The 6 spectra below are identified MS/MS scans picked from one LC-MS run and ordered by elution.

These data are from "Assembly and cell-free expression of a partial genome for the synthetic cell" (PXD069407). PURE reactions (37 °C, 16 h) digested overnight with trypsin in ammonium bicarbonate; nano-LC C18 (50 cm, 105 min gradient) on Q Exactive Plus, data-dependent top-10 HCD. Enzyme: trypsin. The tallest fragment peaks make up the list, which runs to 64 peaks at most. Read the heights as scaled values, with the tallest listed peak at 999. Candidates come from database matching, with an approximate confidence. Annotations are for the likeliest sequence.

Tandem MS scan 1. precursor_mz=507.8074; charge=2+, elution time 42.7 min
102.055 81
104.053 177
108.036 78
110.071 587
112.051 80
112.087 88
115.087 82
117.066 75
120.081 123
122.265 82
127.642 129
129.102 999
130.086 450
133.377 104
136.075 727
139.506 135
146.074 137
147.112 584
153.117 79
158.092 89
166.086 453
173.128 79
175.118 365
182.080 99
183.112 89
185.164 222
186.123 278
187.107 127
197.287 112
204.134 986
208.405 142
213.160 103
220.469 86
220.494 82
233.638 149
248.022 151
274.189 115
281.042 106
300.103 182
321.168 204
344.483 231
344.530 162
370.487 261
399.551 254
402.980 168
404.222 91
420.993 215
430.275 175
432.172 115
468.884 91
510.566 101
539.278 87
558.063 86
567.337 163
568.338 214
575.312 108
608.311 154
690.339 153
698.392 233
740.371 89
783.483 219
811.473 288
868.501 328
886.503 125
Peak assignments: 147.112 -> y1 | 204.134 -> y2 | 698.392 -> b8 | 811.473 -> b9 | 868.501 -> b10 | 129.102 -> y1-18 | 130.086 -> y1-17 | 186.123 -> y2-18 | 187.107 -> y2-17 | 783.483 -> a9 | 112.087 -> R-17 immonium
Plausible peptides:
- LGRGIGSGLGK (fairly confident, 90%)
Measured neutral mass: 1013.600 Da

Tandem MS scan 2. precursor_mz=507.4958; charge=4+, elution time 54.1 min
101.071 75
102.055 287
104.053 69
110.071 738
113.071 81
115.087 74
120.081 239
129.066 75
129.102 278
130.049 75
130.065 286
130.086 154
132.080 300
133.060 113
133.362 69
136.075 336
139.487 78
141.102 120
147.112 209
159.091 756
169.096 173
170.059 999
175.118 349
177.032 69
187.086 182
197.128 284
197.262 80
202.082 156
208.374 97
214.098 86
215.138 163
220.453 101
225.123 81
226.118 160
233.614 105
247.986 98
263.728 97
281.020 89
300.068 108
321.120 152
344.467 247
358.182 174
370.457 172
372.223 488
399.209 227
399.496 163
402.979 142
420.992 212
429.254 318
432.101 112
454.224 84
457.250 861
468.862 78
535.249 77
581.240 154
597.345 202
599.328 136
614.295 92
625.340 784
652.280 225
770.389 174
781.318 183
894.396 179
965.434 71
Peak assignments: 175.118 -> y1 | 399.209 -> y3 | 599.328 -> y5 | 770.389 -> y7 | 454.224 -> y8^2 | 614.295 -> y16^3 | 101.071 -> Q immonium | 110.071 -> H immonium | 120.081 -> F immonium | 159.091 -> W immonium
Plausible peptides:
- WNFRTQDATHGNSLSHR (fairly confident, 90%)
Measured neutral mass: 2025.954 Da

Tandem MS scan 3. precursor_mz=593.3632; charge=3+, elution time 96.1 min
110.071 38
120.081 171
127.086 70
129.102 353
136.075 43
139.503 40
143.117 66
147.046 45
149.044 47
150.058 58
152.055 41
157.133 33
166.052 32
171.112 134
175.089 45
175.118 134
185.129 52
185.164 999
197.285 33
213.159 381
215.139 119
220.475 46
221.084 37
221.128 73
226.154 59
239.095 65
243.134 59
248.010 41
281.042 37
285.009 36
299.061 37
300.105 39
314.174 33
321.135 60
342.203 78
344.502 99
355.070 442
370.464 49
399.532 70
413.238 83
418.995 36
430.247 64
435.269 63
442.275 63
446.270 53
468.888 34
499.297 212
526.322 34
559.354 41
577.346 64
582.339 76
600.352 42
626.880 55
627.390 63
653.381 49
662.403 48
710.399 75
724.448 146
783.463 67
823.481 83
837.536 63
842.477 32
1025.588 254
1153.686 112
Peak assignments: 175.118 -> y1 | 442.275 -> y4 | 499.297 -> y5 | 627.390 -> y6 | 724.448 -> y7 | 837.536 -> y8 | 1025.588 -> y10 | 1153.686 -> y11 | 577.346 -> y11^2 | 626.880 -> y12^2 | 662.403 -> y13^2 | 783.463 -> y15^2 | 213.159 -> b2 | 342.203 -> b3 | 526.322 -> b5 | 185.164 -> a2 | 143.117 -> int AV-28 | 157.133 -> int IA-28 | 171.112 -> int AV | 185.129 -> int IA | 215.139 -> int IE-28 | 226.154 -> int PK | 243.134 -> int IE | 413.238 -> int EIAV | 430.247 -> int KGML
Plausible peptides:
- VIEIAVKGMLPKGPLGR (confident, 99%)
Measured neutral mass: 1777.068 Da

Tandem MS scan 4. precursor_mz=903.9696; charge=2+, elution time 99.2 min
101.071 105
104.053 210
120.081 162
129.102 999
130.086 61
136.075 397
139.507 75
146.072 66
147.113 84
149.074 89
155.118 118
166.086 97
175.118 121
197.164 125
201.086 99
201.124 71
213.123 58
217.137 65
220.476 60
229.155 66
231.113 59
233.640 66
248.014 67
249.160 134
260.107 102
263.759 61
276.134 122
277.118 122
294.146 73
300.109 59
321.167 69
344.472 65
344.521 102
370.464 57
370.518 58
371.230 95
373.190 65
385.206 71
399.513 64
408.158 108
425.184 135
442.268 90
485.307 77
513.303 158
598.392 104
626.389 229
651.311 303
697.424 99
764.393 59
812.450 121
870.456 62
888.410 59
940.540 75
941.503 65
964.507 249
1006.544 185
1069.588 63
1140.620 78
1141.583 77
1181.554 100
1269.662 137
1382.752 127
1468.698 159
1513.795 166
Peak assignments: 166.086 -> y1 | 294.146 -> y2 | 425.184 -> y3 | 1181.554 -> y10 | 371.230 -> b3 | 442.268 -> b4 | 513.303 -> b5 | 626.389 -> b6 | 697.424 -> b7 | 812.450 -> b8 | 940.540 -> b9 | 1069.588 -> b10 | 1140.620 -> b11 | 1269.662 -> b12 | 1382.752 -> b13 | 1513.795 -> b14 | 276.134 -> y2-18 | 277.118 -> y2-17 | 408.158 -> y3-17 | 485.307 -> a5 | 598.392 -> a6 | 373.190 -> int LMQ | 385.206 -> int IEAA | 101.071 -> Q immonium | 104.053 -> M immonium | 120.081 -> F immonium
Plausible peptides:
- KIEAALADKEAELMQF (confident, 99%)
Measured neutral mass: 1805.925 Da

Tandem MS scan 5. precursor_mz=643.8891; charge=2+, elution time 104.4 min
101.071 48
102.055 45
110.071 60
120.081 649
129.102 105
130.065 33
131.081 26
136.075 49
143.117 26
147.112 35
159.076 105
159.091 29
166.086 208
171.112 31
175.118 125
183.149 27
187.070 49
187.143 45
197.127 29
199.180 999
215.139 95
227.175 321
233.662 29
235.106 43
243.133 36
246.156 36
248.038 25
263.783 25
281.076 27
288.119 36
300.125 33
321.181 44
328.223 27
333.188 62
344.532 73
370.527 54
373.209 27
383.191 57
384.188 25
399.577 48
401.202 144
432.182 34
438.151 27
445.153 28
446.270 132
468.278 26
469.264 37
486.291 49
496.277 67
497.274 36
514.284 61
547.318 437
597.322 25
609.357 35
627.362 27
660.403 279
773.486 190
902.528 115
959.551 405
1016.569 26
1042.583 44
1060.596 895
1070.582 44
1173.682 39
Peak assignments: 175.118 -> y1 | 333.188 -> y3 | 446.270 -> y4 | 547.318 -> y5 | 660.403 -> y6 | 773.486 -> y7 | 902.528 -> y8 | 959.551 -> y9 | 1060.596 -> y10 | 1173.682 -> y11 | 227.175 -> b2 | 328.223 -> b3 | 514.284 -> b5 | 1042.583 -> y10-18 | 496.277 -> b5-18 | 609.357 -> b6-18 | 199.180 -> a2 | 486.291 -> a5 | 131.081 -> int TG-28 | 159.076 -> int TG | 187.070 -> int GE | 187.143 -> int LT-28 | 197.127 -> int LT-18 | 215.139 -> int LT | 243.133 -> int EL | 288.119 -> int TGE | 373.209 -> int TLAS | 401.202 -> int LTGE | 102.055 -> E immonium
Plausible peptides:
- LLTGELLTLASR (confident, 99%)
Measured neutral mass: 1285.764 Da

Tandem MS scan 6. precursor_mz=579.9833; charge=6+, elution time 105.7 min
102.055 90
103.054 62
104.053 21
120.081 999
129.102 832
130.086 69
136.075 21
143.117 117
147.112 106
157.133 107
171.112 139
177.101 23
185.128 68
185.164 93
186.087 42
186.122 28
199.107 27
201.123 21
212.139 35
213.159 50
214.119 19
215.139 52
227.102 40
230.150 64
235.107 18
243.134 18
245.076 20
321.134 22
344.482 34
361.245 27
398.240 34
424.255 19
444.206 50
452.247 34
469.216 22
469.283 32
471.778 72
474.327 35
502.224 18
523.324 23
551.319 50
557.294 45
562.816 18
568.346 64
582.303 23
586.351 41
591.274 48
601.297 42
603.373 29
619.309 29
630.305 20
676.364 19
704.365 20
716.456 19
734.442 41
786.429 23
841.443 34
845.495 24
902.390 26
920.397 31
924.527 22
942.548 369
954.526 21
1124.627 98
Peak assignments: 147.112 -> y1 | 361.245 -> y3 | 474.327 -> y4 | 603.373 -> y5 | 716.456 -> y6 | 845.495 -> y7 | 942.548 -> y8 | 471.778 -> y8^2 | 586.351 -> y10^2 | 786.429 -> y14^2 | 171.112 -> b2 | 469.283 -> b5 | 568.346 -> b6 | 1124.627 -> b11 | 562.816 -> b11^2 | 129.102 -> y1-18 | 130.086 -> y1-17 | 924.527 -> y8-18 | 452.247 -> b5-17 | 551.319 -> b6-17 | 143.117 -> a2 | 157.133 -> int AI-28 | 185.128 -> int AI | 185.164 -> int VL-28 | 186.087 -> int AN | 186.122 -> int NV-28 | 199.107 -> int PE-28 | 212.139 -> int TK-18 | 213.159 -> int VL | 214.119 -> int NV | 215.139 -> int LT | 227.102 -> int PE | 230.150 -> int TK | 243.134 -> int IE | 245.076 -> int ED | 398.240 -> int IANV | 444.206 -> int KEEG | 102.055 -> E immonium | 120.081 -> F immonium
Plausible peptides:
- VAIANVLKEEGFIEDFKVEGDTKPELELTLK (fairly confident, 90%)
Measured neutral mass: 3473.856 Da